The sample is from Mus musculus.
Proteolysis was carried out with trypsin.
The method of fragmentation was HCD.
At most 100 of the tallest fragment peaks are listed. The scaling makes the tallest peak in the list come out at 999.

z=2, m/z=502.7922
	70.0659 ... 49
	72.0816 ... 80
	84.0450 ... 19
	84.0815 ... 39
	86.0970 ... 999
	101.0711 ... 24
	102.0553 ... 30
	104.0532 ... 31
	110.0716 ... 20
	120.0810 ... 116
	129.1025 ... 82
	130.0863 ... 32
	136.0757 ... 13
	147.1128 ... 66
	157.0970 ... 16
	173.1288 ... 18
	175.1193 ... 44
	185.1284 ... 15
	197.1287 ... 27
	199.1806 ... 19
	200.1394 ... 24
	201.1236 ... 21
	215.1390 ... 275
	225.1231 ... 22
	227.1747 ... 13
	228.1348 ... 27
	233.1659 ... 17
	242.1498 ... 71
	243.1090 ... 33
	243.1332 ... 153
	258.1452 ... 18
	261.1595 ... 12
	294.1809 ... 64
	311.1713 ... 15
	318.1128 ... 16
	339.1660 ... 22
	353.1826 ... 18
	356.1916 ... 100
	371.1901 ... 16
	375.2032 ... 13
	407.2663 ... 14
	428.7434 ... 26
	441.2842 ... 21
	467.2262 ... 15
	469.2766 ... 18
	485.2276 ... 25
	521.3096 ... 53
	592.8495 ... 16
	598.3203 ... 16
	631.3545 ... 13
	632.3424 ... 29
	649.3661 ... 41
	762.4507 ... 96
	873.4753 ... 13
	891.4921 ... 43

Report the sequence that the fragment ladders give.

Precursor at m/z 502.7922 and 2+, hence neutral mass 1003.570 Da.

y series, C-terminal end first, starting from the mass of water plus a proton (19.018):
y1 147.1128: +128.0950 = K
y2 294.1809: +147.0681 = F
y3 407.2663: +113.0854 = L/I
y4 521.3096: +114.0433 = N
y5 649.3661: +128.0565 = Q
y6 762.4507: +113.0846 = L/I
y7 891.4921: +129.0414 = E
From: last y ion; to: whole peptide (MH+); difference: 113.09 = L/I

The b ladder begins at 1.007 (a proton) and is read from the N-terminus:
b2 243.1332: +242.1259 = a gap that could be E + L/I, or K + N
b 598.3203: +355.1871 = an unresolved gap
Remainder from the last b ion to MH+ minus water: 388.25 = an unresolved gap

The peptide matched here is IEIQNIFK; its mass is calculated as 1003.570 Da. Telling L from I takes more than these masses.

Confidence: confident
What each peak is: 86.10: immonium L/I, 215.14: a2, 243.13: b2, 120.08: immonium F, 356.19: int(IQN), 762.45: y6, 129.10: y1-H2O, 242.15: int(IQ), 147.11: y1, 294.18: y2, 521.31: y4, 891.49: y7, 649.37: y5, 84.08: immonium K-NH3, 243.11: int(QN), 130.09: y1-NH3, 102.06: immonium E, 632.34: y5-NH3, 228.13: int(NI), 200.14: int(NI-CO), 101.07: immonium Q, 225.12: b2-H2O, 84.05: immonium E-H2O, 469.28: int(IQNI), 353.18: int(EIQ-H2O), 371.19: int(EIQ), 598.32: b5, 407.27: y3, 375.20: int(NIF), 873.48: y7-H2O, 261.16: y4 2+